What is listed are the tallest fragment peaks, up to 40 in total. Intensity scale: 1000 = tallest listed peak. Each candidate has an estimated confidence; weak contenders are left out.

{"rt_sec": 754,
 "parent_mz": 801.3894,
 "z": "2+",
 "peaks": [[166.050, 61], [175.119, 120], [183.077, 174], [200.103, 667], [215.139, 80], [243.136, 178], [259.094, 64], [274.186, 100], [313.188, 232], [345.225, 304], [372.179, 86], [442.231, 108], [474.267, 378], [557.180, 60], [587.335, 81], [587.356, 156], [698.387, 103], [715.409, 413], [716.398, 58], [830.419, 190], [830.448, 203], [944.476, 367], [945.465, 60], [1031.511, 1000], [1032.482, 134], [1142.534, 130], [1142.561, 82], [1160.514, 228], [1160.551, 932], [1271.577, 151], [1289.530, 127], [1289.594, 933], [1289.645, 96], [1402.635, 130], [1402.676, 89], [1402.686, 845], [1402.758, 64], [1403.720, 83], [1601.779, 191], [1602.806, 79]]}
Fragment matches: [(175.119, "y1"), (274.186, "y2"), (345.225, "y3"), (474.267, "y4"), (587.356, "y5"), (715.409, "y6"), (830.448, "y7"), (944.476, "y8"), (1031.511, "y9"), (1160.551, "y10"), (1289.594, "y11"), (1402.676, "y12"), (200.103, "b2"), (313.188, "b3"), (442.231, "b4"), (698.387, "y6-NH3"), (1142.534, "y10-H2O"), (1271.577, "y11-H2O"), (183.077, "b2-NH3"), (1601.779, "precursor"), (215.139, "int(LE-CO)"), (243.136, "int(LE)"), (259.094, "int(EE)"), (372.179, "int(LEE)")]
Assignment: AQLEESNDQIEAVR 99%
PTMs: none
Theoretical neutral mass: 1600.7693 Da
Precursor error: -3.1 ppm
Share of listed intensity explained: 75%
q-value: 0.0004
Measured neutral mass: 1600.764 Da
Residues whose order the peaks leave open: A1-Q2

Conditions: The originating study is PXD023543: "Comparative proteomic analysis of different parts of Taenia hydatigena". Sampled organism(s): Taenia hydatigena. The study compares the proteomes of two parts of the larval cyst (Cysticercus tenuicollis) of the canine tapeworm Taenia hydatigena: the scolex (CS) and the cyst without the scolex (CWS). The cysts were collected from the mesentery of slaughtered sheep and profiled by label-free LC-MS/MS, with selected proteins validated by Western blotting. enzyme=trypsin. The instrument was TripleTOF 5600.